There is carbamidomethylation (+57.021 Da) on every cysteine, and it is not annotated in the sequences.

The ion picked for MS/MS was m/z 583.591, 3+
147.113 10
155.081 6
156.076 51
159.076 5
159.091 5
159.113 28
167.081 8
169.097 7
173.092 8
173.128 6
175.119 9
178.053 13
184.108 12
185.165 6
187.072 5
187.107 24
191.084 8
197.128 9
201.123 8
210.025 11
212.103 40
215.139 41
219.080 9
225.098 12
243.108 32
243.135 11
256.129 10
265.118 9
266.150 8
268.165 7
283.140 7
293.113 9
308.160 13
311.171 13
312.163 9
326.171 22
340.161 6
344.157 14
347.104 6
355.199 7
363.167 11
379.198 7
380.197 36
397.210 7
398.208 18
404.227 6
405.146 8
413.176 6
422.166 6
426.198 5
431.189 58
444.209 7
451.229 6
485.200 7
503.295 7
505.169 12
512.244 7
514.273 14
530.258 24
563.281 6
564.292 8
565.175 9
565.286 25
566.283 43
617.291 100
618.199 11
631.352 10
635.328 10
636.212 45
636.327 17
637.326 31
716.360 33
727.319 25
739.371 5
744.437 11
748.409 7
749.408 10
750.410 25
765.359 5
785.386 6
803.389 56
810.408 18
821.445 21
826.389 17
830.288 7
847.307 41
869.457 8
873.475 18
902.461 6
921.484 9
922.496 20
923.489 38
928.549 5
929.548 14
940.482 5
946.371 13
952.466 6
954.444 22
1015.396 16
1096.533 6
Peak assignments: 156.076 is y1, 243.108 is y2, 344.157 is y3, 431.189 is y4, 530.258 is y5, 617.291 is y6, 716.360 is y7, 803.389 is y8, 902.461 is y9, 219.080 is b2, 405.146 is b4, 565.175 is b5, 636.212 is b6, 847.307 is b8, 946.371 is b9, 225.098 is y2-H2O, 413.176 is y4-H2O, 512.244 is y5-H2O, 785.386 is y8-H2O, 1096.533 is y11-NH3, 618.199 is b6-H2O, 830.288 is b8-NH3, 1015.396 is b10-H2O, 191.084 is a2, 283.140 is APN internal, 311.171 is PNV internal, 347.104 is GEC internal
Candidates, best first:
1. MSGECAPNVSVSVSTSH | 99%
Elemental formula: C69H113N21O28S2; Bonds covered: 13 of 16; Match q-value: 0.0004; Protein's organism: Homo sapiens

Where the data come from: This one is from Mus musculus. Conditions of this sample: strain: EGFP-SSC cell line; material: spermatogonial stem cell lysate; time: 48 h differentiation co-culture; extract: biotin-streptavidin peptide pull-down, on-bead digest. The peptides result from digestion with trypsin. Spectra were acquired on Orbitrap Fusion Lumos. Fragments with a clear isotope pattern were recalculated as singly charged ions.